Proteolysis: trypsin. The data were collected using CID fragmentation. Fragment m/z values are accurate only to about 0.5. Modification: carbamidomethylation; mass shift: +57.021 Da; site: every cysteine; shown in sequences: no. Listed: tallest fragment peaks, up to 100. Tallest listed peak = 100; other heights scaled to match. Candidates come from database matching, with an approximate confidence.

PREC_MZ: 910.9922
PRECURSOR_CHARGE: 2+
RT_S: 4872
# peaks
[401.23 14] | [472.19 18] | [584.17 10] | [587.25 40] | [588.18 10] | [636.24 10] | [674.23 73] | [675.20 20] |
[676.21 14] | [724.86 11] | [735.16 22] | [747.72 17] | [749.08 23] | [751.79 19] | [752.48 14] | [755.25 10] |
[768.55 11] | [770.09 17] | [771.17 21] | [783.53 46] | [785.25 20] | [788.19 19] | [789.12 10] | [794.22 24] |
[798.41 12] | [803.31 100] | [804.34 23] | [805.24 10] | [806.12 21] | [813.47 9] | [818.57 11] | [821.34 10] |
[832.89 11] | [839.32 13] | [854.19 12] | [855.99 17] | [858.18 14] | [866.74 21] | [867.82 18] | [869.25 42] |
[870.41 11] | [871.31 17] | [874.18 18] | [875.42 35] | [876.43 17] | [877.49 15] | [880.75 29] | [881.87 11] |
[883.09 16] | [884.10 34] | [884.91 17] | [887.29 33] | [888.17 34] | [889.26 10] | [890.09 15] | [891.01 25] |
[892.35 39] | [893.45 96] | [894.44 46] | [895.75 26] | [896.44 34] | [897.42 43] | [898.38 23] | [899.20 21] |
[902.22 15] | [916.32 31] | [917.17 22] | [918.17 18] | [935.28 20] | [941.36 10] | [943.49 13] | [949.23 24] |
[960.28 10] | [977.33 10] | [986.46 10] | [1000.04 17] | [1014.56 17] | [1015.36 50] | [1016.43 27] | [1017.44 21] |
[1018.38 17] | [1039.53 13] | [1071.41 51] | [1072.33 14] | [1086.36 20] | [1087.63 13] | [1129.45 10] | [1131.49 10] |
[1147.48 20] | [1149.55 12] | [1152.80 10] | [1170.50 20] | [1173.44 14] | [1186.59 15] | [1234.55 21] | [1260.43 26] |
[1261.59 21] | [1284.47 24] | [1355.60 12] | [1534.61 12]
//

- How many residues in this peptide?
  Its length is 17 residues.

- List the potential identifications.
  SVNFLSSAVLESDAILR - 99%

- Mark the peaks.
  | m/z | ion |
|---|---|
| 401.23 | y3 |
| 472.19 | y4 |
| 587.25 | y5 |
| 588.18 | y5 iso1 |
| 674.23 | y6 |
| 675.20 | y6 iso1 |
| 735.16 | b7 |
| 785.25 | y7-H2O |
| 803.31 | y7 |
| 804.34 | y7 iso1 |
| 887.29 | b9-H2O |
| 916.32 | y8 |
| 917.17 | y8 iso1 |
| 1015.36 | y9 |
| 1016.43 | y9 iso1 |
| 1086.36 | y10 |
| 1129.45 | b11-H2O |
| 1147.48 | b11 |
| 1173.44 | y11 |
| 1234.55 | b12 |
| 1260.43 | y12 |
| 1261.59 | y12 iso1 |
| 1355.60 | y13-H2O |